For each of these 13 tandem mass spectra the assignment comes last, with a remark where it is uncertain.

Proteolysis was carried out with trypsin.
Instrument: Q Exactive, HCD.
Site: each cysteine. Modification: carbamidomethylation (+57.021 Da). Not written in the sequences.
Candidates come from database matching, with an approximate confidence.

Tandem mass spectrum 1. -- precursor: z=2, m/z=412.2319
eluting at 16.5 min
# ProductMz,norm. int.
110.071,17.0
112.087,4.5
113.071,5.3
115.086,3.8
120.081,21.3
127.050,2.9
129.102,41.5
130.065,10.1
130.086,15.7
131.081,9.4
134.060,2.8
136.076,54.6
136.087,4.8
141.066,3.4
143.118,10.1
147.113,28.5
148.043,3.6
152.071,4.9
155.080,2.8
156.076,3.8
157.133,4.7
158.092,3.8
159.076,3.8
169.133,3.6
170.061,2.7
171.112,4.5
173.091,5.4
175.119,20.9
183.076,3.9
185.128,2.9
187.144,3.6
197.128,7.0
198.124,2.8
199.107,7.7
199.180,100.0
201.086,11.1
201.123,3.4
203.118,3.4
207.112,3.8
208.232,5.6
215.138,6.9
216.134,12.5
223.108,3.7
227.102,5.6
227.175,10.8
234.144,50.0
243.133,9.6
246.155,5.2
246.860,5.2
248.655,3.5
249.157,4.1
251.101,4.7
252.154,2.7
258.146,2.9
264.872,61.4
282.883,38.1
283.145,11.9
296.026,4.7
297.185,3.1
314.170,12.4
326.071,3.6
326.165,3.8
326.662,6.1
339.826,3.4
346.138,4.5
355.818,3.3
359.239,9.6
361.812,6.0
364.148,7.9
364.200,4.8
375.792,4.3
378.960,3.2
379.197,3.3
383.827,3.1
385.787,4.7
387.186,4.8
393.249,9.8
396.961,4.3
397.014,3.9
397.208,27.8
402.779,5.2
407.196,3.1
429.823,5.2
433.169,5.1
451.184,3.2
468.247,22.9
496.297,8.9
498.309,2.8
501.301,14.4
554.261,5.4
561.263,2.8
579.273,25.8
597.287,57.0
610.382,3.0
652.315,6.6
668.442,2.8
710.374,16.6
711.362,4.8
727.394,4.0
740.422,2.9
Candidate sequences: {"LIEAYSK": "fairly high"}
Share of listed intensity explained: 52% | Order not fixed by the main ion series: none
Fragment matches:
a(2): 199.180
y(5): 597.287
immonium Y: 136.076
y(2): 234.144
y(1)-H2O: 129.102
y(1): 147.113
y(3): 397.208
y(5)-H2O: 579.273
y(4): 468.247
y(6): 710.374
y(1)-NH3: 130.086
y(2)-H2O: 216.134
int(IEA): 314.170
int(EA): 201.086
b(2): 227.175
int(IE): 243.133
int(EAY): 364.148
int(IE-CO): 215.138
int(EA-CO): 173.091
int(YS): 251.101
int(EAY-H2O): 346.138
int(EA-H2O): 183.076
int(YS-CO): 223.108
y(3)-H2O: 379.197
int(EAYS): 451.184

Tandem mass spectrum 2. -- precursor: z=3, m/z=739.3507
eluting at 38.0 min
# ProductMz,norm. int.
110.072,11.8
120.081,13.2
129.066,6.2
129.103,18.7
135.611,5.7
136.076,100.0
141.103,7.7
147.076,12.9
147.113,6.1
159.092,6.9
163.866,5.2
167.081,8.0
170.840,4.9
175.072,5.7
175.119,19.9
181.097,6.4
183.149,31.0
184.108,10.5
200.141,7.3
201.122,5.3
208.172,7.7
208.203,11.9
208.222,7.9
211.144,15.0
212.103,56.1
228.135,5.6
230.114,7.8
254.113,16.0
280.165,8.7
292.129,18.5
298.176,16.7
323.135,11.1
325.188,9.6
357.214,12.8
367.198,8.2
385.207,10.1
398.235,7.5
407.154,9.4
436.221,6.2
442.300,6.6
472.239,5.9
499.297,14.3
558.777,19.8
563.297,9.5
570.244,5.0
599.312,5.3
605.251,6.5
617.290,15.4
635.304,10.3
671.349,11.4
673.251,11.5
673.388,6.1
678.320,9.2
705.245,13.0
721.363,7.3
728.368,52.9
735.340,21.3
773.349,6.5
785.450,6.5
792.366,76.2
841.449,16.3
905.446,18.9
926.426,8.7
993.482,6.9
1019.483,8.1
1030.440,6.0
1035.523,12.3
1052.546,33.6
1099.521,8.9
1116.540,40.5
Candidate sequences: {"SSPISSSYYQPNLGGDM[Oxidation]AAVR": "high"}
Share of listed intensity explained: 57% | Order not fixed by the main ion series: P3-I4, S6-Q10, M17-V20
Fragment matches:
immonium Y: 136.076
y(8): 792.366
y(8)-CH4SO: 728.368
y(11): 1116.540
y(11)-CH4SO: 1052.546
y(7): 735.340
y(1): 175.119
y(11)²⁺: 558.777
y(9): 905.446
int(SPI): 298.176
y(9)-CH4SO: 841.449
b(3)-H2O: 254.113
y(5)-CH4SO: 499.297
a(2): 147.076
a(4): 357.214
y(7)-CH4SO: 671.349
int(PISSSY): 635.304
b(4): 385.207
int(PNL): 325.188
y(5): 563.297
y(6): 678.320
y(11)-NH3: 1099.521
int(SPI-H2O): 280.165
b(4)-H2O: 367.198
y(10): 1019.483
b(5): 472.239
b(2): 175.072
int(LGG): 228.135

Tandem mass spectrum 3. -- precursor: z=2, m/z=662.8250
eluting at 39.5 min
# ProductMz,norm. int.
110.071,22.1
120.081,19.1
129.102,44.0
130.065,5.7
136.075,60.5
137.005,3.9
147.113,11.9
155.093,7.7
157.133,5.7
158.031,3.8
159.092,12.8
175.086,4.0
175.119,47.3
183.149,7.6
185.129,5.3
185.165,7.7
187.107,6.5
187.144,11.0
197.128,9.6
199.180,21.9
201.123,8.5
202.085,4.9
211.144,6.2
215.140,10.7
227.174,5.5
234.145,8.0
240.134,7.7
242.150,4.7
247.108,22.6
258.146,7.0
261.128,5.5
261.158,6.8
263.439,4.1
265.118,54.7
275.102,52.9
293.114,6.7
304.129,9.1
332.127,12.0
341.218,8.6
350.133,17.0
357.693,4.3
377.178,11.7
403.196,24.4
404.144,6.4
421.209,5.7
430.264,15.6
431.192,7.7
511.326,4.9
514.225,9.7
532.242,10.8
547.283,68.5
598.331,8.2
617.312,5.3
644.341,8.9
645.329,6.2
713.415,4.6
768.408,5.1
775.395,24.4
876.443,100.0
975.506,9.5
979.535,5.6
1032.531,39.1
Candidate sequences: {"EYGVTLDGLSDR": "high"}
Share of listed intensity explained: 61% | Order not fixed by the main ion series: E1-Y2, L6-D7, G8-L9, S10-D11
Fragment matches:
y(8): 876.443
y(5): 547.283
immonium Y: 136.075
a(2): 265.118
b(2)-H2O: 275.102
y(1): 175.119
y(10): 1032.531
y(7): 775.395
b(3): 350.133
b(3)-H2O: 332.127
y(3): 377.178
int(TL-CO): 187.144
b(5)-H2O: 532.242
int(TL): 215.140
int(TL-H2O): 197.128
y(9): 975.506
int(VT): 201.123
int(GVT-H2O): 240.134
b(4)-H2O: 431.192
int(GVT): 258.146
b(2): 293.114
b(6)-H2O: 645.329
int(YGVT): 421.209

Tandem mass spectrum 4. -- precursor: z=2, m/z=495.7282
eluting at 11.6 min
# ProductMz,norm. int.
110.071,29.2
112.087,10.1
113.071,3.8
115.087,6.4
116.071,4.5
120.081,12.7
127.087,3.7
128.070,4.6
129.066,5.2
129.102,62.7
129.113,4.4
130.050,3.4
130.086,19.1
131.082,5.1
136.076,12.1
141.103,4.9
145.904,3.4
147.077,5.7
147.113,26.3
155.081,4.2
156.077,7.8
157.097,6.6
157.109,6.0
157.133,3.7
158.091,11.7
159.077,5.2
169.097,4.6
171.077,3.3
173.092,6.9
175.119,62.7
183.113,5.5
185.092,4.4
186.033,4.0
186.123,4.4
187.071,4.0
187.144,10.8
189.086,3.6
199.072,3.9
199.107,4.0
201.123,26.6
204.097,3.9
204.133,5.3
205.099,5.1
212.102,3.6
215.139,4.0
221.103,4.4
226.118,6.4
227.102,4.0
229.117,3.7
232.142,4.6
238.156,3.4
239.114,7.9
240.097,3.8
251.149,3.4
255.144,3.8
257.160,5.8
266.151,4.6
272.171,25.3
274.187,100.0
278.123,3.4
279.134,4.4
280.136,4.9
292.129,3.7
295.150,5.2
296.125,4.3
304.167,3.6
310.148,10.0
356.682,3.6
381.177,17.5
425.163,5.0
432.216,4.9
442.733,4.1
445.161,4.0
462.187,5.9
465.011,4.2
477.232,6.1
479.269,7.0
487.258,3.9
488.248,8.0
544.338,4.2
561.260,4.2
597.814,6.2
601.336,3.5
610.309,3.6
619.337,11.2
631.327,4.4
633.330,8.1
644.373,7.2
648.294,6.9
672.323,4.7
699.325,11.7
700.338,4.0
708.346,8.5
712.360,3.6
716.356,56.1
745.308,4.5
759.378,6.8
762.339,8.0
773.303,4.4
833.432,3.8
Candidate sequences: {"DLNSEAGER": "medium"}
Fragment matches:
y(1): 175.119
a(2): 201.123
y(1)-NH3: 158.091
immonium R-NH3: 112.087
y(7): 762.339
y(6): 648.294
y(1)-H2O: 157.109
y(4): 432.216
y(7)-NH3: 745.308
immonium R: 129.113
y(5): 561.260
b(2): 229.117
y(2): 304.167

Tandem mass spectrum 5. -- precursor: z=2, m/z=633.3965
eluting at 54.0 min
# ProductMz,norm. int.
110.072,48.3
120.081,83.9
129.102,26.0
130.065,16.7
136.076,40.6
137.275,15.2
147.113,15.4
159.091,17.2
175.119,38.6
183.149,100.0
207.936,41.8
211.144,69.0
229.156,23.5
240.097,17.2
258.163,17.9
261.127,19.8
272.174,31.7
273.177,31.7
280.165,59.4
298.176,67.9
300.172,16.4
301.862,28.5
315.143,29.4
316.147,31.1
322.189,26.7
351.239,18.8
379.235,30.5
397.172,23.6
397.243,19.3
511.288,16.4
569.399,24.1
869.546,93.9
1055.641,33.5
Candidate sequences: none found

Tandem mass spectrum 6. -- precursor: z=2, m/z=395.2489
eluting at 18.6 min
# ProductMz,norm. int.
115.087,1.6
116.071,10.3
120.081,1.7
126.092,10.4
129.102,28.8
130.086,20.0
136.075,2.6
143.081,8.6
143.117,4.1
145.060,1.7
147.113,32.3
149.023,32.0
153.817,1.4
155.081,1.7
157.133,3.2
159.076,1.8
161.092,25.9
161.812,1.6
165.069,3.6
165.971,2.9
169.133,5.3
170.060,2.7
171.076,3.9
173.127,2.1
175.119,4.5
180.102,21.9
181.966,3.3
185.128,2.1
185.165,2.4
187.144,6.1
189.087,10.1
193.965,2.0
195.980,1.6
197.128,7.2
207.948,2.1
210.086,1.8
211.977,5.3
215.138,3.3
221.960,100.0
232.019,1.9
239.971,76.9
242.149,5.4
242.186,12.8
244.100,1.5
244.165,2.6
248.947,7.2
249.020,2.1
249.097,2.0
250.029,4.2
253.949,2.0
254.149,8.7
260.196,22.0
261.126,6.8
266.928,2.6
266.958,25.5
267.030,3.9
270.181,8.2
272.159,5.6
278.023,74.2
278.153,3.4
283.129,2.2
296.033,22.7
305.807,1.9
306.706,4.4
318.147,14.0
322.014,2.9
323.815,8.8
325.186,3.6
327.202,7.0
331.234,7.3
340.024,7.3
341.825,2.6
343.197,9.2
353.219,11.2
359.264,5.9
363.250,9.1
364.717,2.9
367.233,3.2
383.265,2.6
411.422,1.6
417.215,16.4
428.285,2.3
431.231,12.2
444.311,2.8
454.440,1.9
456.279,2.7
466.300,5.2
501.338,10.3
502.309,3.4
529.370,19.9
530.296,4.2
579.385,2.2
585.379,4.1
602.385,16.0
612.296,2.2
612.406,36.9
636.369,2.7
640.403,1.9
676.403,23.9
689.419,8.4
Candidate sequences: {"M[Oxidation]IGVLIK": "medium"}
Fragment matches:
y(1): 147.113
y(1)-H2O: 129.102
y(2): 260.196
y(1)-NH3: 130.086
y(5): 529.370
b(4): 417.215
b(3): 318.147
y(2)-H2O: 242.186
b(4)-CH4SO: 353.219
p-CH4SO²⁺: 363.250
b(3)-CH4SO: 254.149
b(2)-CH4SO: 197.128
b(2): 261.126
b(5)-CH4SO: 466.300
b(5): 530.296
b(6)-CH4SO: 579.385

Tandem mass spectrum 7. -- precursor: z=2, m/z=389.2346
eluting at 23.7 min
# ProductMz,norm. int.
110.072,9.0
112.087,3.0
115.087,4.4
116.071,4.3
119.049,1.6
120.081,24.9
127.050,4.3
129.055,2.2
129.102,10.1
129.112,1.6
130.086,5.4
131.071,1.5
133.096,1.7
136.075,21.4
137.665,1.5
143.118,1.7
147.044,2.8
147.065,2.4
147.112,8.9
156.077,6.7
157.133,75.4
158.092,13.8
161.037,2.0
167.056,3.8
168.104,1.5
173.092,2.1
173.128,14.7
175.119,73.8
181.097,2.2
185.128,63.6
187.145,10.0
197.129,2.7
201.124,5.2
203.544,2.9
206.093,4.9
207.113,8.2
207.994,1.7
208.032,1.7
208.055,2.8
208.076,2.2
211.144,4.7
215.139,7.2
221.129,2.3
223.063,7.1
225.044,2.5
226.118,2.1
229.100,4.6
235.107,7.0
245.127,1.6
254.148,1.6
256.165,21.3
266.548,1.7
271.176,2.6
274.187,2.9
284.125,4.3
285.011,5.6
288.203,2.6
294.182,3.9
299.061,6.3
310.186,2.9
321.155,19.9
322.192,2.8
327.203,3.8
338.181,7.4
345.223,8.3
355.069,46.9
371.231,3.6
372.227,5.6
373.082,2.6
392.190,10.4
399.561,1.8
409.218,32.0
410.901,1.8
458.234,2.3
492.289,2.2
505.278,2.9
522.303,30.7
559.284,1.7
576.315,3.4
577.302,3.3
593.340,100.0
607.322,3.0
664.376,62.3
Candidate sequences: {"LAALAYR": "fairly high"}
Share of listed intensity explained: 65% | Order not fixed by the main ion series: none
Fragment matches:
y(5): 593.340
a(2): 157.133
y(1): 175.119
b(2): 185.128
y(6): 664.376
y(3): 409.218
y(4): 522.303
immonium Y: 136.075
b(3): 256.165
y(2)-NH3: 321.155
y(1)-NH3: 158.092
y(3)-NH3: 392.190
int(AY-CO): 207.113
y(2): 338.181
int(AY): 235.107
int(AALA): 327.203
y(5)-NH3: 576.315
immonium R-NH3: 112.087
y(4)-NH3: 505.278
immonium R: 129.112

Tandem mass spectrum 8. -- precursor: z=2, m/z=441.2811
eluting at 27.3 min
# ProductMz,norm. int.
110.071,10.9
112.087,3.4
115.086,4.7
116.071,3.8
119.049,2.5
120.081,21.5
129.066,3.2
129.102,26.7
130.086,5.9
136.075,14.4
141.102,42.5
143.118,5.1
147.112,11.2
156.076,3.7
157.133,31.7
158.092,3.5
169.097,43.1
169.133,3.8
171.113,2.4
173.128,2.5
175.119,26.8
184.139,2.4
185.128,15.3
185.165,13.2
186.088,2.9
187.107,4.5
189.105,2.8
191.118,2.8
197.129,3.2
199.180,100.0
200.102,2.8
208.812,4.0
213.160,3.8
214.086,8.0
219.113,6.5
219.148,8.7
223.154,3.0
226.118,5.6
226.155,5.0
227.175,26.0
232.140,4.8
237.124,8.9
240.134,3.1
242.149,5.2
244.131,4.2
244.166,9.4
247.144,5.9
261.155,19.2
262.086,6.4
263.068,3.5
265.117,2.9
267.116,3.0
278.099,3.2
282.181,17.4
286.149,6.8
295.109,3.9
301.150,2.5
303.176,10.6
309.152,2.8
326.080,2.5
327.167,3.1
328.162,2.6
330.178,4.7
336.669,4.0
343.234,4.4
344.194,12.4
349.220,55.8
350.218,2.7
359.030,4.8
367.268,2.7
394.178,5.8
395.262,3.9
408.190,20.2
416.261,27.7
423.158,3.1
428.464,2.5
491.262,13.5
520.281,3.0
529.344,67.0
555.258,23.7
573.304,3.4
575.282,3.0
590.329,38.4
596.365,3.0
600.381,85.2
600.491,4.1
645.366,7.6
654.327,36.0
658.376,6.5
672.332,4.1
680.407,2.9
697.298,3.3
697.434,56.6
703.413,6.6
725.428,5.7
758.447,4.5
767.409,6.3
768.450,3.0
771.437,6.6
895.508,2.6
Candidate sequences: {"LAPALIQR": "fairly high"}
Share of listed intensity explained: 35% | Order not fixed by the main ion series: L1-A2
Fragment matches:
y(5): 600.381
y(4): 529.344
y(6): 697.434
y(6)²⁺: 349.220
a(2): 157.133
y(3): 416.261
y(1): 175.119
b(3): 282.181
b(2): 185.128
y(2): 303.176
y(2)-NH3: 286.149
int(PALI): 395.262
y(1)-NH3: 158.092
immonium R-NH3: 112.087
int(APA): 240.134
y(6)-NH3: 680.407

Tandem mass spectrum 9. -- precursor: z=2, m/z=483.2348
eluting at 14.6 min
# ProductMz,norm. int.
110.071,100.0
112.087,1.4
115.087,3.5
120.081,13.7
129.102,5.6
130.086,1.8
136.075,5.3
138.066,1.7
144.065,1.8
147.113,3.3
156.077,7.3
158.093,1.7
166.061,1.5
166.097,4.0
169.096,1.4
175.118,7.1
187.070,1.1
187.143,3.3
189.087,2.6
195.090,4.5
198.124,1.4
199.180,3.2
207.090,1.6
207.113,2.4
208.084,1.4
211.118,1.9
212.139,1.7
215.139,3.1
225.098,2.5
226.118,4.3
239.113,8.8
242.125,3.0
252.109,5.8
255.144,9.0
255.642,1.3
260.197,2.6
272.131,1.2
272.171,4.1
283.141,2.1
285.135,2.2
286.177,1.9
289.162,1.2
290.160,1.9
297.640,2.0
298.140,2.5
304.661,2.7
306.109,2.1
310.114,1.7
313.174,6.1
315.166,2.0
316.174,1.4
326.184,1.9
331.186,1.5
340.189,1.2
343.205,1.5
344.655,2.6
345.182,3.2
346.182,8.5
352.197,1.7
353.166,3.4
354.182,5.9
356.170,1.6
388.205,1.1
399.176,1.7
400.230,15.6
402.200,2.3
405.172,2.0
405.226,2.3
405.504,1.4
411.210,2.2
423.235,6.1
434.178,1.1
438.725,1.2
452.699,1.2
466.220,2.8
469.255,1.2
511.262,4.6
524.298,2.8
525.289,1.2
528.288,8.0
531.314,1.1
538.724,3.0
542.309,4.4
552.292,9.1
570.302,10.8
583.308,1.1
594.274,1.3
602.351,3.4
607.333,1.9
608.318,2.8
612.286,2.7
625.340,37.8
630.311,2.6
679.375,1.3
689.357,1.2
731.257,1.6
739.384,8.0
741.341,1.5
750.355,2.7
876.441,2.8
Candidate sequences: {"DTM[Oxidation]AAAELK": "low"}
Fragment matches:
y(1)-H2O: 129.102
y(6): 602.351
y(1): 147.113
y(2): 260.197
a(2): 189.087
y(1)-NH3: 130.086
y(5): 531.314

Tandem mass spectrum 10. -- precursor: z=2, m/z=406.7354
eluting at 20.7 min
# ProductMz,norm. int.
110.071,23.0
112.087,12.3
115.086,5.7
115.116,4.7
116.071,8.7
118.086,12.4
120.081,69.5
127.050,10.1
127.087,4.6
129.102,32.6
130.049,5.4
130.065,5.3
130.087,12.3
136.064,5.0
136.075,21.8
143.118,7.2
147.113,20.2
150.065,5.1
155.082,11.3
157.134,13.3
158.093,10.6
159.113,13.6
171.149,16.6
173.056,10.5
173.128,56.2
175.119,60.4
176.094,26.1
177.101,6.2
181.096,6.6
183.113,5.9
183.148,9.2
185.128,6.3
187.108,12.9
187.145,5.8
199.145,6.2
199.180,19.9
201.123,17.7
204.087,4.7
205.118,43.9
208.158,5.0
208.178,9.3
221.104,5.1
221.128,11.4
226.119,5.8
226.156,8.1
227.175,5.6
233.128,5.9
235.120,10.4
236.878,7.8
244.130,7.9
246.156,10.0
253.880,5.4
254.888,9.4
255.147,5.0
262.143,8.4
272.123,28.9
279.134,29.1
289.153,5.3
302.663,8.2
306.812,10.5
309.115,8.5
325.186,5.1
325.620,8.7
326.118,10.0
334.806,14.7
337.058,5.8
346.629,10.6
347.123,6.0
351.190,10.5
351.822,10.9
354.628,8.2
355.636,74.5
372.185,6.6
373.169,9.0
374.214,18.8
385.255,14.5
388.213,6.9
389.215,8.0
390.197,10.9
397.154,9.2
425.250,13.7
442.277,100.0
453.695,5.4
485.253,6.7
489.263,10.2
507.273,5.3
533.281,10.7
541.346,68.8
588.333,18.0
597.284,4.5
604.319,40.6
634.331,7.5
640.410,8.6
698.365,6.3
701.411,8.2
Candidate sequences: {"GDVVGPIR": "medium"}
Fragment matches:
y(4): 442.277
y(5): 541.346
y(1): 175.119
b(3): 272.123
y(3): 385.255
y(4)-NH3: 425.250
immonium R-NH3: 112.087
y(1)-NH3: 158.093
b(2): 173.056
y(6): 640.410
a(3): 244.130

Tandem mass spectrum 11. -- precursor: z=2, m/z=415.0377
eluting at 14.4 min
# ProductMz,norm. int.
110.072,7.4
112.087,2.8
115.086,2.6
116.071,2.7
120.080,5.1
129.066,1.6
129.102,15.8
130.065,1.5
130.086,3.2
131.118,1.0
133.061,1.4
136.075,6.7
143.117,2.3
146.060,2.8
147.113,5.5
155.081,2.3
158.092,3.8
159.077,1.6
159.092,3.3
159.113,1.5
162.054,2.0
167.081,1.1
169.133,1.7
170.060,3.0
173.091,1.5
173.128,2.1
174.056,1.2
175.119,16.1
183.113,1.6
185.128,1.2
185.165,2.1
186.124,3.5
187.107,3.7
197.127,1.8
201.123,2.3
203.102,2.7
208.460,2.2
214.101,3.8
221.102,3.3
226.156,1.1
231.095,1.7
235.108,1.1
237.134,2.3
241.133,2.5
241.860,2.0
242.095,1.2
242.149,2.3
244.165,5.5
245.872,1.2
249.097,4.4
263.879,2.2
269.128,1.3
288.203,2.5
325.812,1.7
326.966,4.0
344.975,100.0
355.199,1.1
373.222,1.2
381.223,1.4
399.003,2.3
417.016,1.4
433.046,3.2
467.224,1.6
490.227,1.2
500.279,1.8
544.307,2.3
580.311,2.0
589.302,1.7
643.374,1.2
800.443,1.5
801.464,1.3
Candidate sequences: no confident match

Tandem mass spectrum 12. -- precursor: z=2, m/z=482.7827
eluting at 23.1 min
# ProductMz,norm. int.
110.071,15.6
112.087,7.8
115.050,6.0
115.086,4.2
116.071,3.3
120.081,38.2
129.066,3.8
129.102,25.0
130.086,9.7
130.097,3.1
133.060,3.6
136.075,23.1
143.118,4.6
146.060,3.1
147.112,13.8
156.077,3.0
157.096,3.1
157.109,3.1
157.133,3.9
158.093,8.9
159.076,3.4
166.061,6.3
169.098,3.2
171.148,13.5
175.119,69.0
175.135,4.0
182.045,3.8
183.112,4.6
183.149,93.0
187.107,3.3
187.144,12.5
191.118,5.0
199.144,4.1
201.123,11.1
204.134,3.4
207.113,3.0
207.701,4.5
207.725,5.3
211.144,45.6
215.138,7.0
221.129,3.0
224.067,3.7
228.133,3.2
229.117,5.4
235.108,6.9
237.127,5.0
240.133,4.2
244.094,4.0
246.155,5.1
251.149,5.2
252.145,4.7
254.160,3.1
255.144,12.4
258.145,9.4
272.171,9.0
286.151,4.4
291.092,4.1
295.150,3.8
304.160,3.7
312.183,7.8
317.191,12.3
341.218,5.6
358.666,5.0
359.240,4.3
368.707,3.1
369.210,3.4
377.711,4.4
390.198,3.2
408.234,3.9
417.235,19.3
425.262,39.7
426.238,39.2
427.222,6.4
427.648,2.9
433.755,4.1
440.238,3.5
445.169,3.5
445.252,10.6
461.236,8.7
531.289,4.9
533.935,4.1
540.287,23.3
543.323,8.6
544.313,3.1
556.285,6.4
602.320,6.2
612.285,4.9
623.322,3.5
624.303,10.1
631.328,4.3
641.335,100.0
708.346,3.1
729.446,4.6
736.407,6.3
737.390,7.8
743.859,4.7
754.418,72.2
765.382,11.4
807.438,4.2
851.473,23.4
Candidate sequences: {"LPLTDIHR": "high"}
Share of listed intensity explained: 59% | Order not fixed by the main ion series: I6-H7
Fragment matches:
y(5): 641.335
a(2): 183.149
y(6): 754.418
y(1): 175.119
b(2): 211.144
y(3): 425.262
y(7)²⁺: 426.238
y(7): 851.473
y(4): 540.287
y(7)-H2O²⁺: 417.235
immonium H: 110.071
int(LT-CO): 187.144
int(DI-CO): 201.123
y(5)-NH3: 624.303
y(1)-NH3: 158.093
immonium R-NH3: 112.087
y(6)-NH3: 737.390
int(LT): 215.138
y(6)-H2O: 736.407
int(DI): 229.117
int(IH): 251.149
y(6)²⁺: 377.711
y(3)-NH3: 408.234
y(2)-NH3: 295.150
y(5)-H2O: 623.322
y(6)-H2O²⁺: 368.707
y(1)-H2O: 157.109

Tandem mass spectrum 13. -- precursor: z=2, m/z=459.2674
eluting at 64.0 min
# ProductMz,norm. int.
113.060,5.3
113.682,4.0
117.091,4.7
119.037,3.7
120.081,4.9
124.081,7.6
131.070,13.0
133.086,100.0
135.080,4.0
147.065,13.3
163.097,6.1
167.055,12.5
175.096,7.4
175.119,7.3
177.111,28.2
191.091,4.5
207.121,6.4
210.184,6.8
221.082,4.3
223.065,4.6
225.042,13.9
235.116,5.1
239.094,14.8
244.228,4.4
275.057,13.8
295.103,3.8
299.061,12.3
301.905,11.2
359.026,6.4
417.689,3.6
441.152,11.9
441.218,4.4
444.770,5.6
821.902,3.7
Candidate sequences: none found